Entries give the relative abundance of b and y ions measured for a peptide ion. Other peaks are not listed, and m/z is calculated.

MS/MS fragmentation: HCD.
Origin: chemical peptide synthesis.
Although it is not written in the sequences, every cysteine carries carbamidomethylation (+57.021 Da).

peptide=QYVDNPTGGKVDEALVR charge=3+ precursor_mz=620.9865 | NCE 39
175.119: 56 "y1"
274.187: 6 "y2"
458.309: 36 "y4"
522.296: 24 "y10 2+"
572.820: 18 "y11 2+"
587.351: 66 "y5"
621.346: 75 "y12 2+"
678.367: 7 "y13 2+"
702.378: 100 "y6"
801.446: 94 "y7"
929.541: 17 "y8"
986.563: 16 "y9"
1043.584: 74 "y10"
1144.632: 28 "y11"
1241.685: 17 "y12"

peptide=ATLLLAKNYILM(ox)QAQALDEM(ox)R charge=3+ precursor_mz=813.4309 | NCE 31
173.092: 12 "b2"
175.119: 45 "y1"
286.176: 27 "b3"
399.260: 51 "b4"
451.197: 21 "y3"
512.344: 14 "b5"
566.224: 62 "y4"
583.381: 14 "b6"
679.308: 51 "y5"
750.345: 74 "y6"
825.519: 18 "b8"
878.404: 100 "y7"
928.456: 19 "y15 2+"
949.441: 73 "y8"
963.974: 60 "y16 2+"
988.583: 54 "b9"
1020.516: 34 "y17 2+"
1101.667: 48 "b10"

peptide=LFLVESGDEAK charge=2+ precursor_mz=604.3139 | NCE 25
147.113: 7 "y1"
218.150: 4 "y2"
261.160: 100 "b2"
347.193: 2 "y3"
374.244: 46 "b3"
462.219: 2 "y4"
473.312: 8 "b4"
474.238: 11 "y9 2+"
519.241: 8 "y5"
547.772: 7 "y10 2+"
606.273: 22 "y6"
735.316: 63 "y7"
834.384: 65 "y8"
947.468: 82 "y9"
1094.536: 8 "y10"

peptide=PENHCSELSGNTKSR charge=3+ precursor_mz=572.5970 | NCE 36
175.119: 10 "y1"
227.103: 12 "b2"
246.150: 2 "y4 2+"
262.151: 16 "y2"
303.172: 3 "y5 2+"
319.621: 7 "b5 2+"
331.683: 13 "y6 2+"
341.146: 11 "b3"
363.137: 14 "b6 2+"
375.199: 16 "y7 2+"
390.246: 14 "y3"
427.659: 36 "b7 2+"
431.741: 5 "y8 2+"
478.204: 11 "b4"
484.201: 8 "b8 2+"
491.294: 21 "y4"
539.778: 2 "y10 2+"
605.337: 17 "y5"
619.793: 3 "y11 2+"
638.235: 11 "b5"
662.358: 53 "y6"
688.323: 11 "y12 2+"
725.267: 7 "b6"
745.344: 6 "y13 2+"
749.390: 100 "y7"
854.310: 36 "b7"
862.474: 25 "y8"
967.394: 3 "b8"
991.517: 6 "y9"
1078.549: 14 "y10"
1238.579: 8 "y11"

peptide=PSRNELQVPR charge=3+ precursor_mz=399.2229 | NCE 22
136.589: 3 "y2 2+"
175.119: 6 "y1"
185.092: 2 "b2"
186.124: 2 "y3 2+"
228.122: 3 "b4 2+"
250.153: 7 "y4 2+"
272.172: 45 "y2"
292.643: 47 "b5 2+"
306.695: 4 "y5 2+"
349.185: 64 "b6 2+"
371.240: 59 "y3"
413.214: 67 "b7 2+"
455.236: 2 "b4"
462.749: 9 "b8 2+"
499.299: 98 "y4"
506.288: 12 "y8 2+"
549.804: 100 "y9 2+"
584.279: 25 "b5"
612.383: 7 "y5"
697.363: 16 "b6"
825.421: 7 "b7"

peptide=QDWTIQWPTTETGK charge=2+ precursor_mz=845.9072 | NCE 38
147.113: 8 "y1"
204.134: 16 "y2"
244.093: 36 "b2"
305.182: 33 "y3"
430.172: 14 "b3"
434.225: 12 "y4"
531.220: 6 "b4"
535.272: 23 "y5"
636.320: 10 "y6"
644.304: 1 "b5"
733.373: 100 "y7"
919.452: 34 "y8"
1047.510: 5 "y9"
1160.595: 2 "y10"
1261.642: 2 "y11"

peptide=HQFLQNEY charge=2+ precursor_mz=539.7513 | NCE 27
182.081: 100 "y1"
266.125: 15 "b2"
413.193: 21 "b3"
526.277: 39 "b4"
654.336: 48 "b5"
768.379: 32 "b6"
897.421: 40 "b7"

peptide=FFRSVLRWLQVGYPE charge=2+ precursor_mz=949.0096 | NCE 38
148.060: 8 "y1"
245.113: 100 "y2"
295.144: 4 "b2"
408.177: 8 "y3"
451.245: 10 "b3"
453.769: 9 "b7 2+"
603.351: 5 "b9 2+"
667.380: 13 "b10 2+"
745.425: 11 "b12 2+"
750.430: 5 "b6"
826.957: 9 "b13 2+"
875.475: 7 "y14 2+"
875.483: 7 "b14 2+"
1446.774: 8 "y12"

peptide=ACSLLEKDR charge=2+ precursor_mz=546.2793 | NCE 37
175.119: 55 "y1"
232.075: 31 "b2"
274.145: 2 "y4 2+"
290.146: 8 "y2"
319.107: 17 "b3"
330.687: 5 "y5 2+"
387.229: 7 "y6 2+"
418.241: 27 "y3"
430.745: 4 "y7 2+"
432.191: 3 "b4"
510.761: 15 "y8 2+"
547.283: 46 "y4"
660.367: 70 "y5"
773.452: 38 "y6"
860.484: 100 "y7"
1020.514: 4 "y8"

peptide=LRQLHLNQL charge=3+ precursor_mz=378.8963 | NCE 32
132.102: 19 "y1"
270.192: 8 "b2"
324.701: 100 "b5 2+"
381.243: 27 "b6 2+"
398.251: 16 "b3"
438.264: 61 "b7 2+"
502.293: 7 "b8 2+"
511.335: 48 "b4"
648.394: 80 "b5"
761.478: 7 "b6"
875.521: 5 "b7"

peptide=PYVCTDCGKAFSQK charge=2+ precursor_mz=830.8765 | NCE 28
147.113: 21 "y1"
261.123: 91 "b2"
275.171: 14 "y2"
360.192: 23 "b3"
362.203: 63 "y3"
509.272: 72 "y4"
520.222: 9 "b4"
571.269: 7 "y10 2+"
580.309: 8 "y5"
621.270: 9 "b5"
651.284: 20 "y11 2+"
693.794: 7 "b12 2+"
700.818: 100 "y12 2+"
736.297: 14 "b6"
757.824: 20 "b13 2+"
765.425: 7 "y7"
782.350: 68 "y13 2+"
925.456: 23 "y8"
1040.483: 13 "y9"
1081.444: 7 "b9"
1141.531: 20 "y10"
1152.481: 17 "b10"
1299.550: 33 "b11"
1301.561: 50 "y11"
1400.630: 46 "y12"
1563.693: 9 "y13"

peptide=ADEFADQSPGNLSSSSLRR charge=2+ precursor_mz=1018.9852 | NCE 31
175.119: 10 "y1"
187.071: 3 "b2"
316.114: 6 "b3"
444.304: 1 "y3"
463.182: 5 "b4"
534.219: 2 "b5"
587.320: 10 "y11 2+"
618.368: 1 "y5"
630.836: 5 "y12 2+"
649.246: 2 "b6"
694.866: 100 "y13 2+"
752.379: 4 "y14 2+"
777.305: 1 "b7"
787.898: 2 "y15 2+"
792.432: 1 "y7"
861.432: 11 "y16 2+"
864.337: 3 "b8"
905.516: 1 "y8"
925.953: 53 "y17 2+"
983.467: 2 "y18 2+"
1173.633: 4 "y11"
1260.666: 2 "y12"
1388.724: 1 "y13"
1862.852: 2 "b18"

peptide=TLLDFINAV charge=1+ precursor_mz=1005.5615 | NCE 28
189.123: 2 "y2"
215.139: 40 "b2"
303.166: 13 "y3"
328.223: 14 "b3"
416.250: 9 "y4"
443.250: 67 "b4"
563.319: 6 "y5"
590.318: 100 "b5"
678.346: 2 "y6"
703.403: 38 "b6"
791.430: 4 "y7"
817.445: 12 "b7"
888.483: 44 "b8"